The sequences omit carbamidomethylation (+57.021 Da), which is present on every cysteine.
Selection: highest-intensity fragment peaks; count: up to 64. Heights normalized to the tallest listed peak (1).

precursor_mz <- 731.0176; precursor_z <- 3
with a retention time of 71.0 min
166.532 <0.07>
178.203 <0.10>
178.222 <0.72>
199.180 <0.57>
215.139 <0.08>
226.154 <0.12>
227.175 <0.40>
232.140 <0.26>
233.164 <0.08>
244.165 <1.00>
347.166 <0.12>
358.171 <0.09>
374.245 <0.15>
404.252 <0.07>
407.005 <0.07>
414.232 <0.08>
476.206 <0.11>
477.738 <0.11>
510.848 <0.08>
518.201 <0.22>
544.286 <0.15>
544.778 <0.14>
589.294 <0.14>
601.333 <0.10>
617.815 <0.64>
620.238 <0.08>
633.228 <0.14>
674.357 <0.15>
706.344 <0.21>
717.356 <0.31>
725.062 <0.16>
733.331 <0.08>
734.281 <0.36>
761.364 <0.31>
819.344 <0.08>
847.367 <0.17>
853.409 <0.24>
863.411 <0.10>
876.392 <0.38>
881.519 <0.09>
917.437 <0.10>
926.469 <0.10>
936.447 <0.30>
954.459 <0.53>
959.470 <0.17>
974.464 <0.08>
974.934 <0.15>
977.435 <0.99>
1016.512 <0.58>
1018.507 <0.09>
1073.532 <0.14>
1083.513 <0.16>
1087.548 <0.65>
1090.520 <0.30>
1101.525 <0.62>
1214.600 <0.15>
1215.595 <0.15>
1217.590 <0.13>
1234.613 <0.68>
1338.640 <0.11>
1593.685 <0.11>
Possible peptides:
1. KIGDEYFTFITDCK(+114.04)DPK (99%)
Molecular formula: C98H147N23O32S | Mass error: +0.3 ppm | Backbone bonds with an ion: 10 of 16 | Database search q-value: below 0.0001 | Protein: T-complex protein 1 subunit gamma (CCT3, P49368) | Protein positions: 354-370 | Observed mass: 2190.031 Da | Order not fixed by the main ion series: K1-D4, E5-Y6, K14-D15, P16-K17
Peak labels: 244.165 y2, 977.435 y7, 1101.525 b9, 954.459 b8, 876.392 y6, 761.364 y5, 936.447 b8-18, 1090.520 y8, 853.409 b7, 518.201 internal DCK(+114.04), 706.344 b6, 1083.513 b9-18, 1215.595 b10 13C, 1214.600 b10, 633.228 internal DCK(+114.04)D, 1073.532 a9, 226.154 y2-18, 477.738 b8^2, 1338.640 y10, 601.333 y4, 926.469 a8, 414.232 b4

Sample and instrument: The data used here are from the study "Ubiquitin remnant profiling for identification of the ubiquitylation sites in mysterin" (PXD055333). Source organism: Homo sapiens. Sample conditions: strain: HEK293T; material: cells; genotype: mysterin RING finger mutant (H4014N) overexpression; extract: K-ε-GG ubiquitin remnant peptide enrichment. Digestion of the proteins employed trypsin. Run on Orbitrap Fusion Lumos, fragmented with HCD.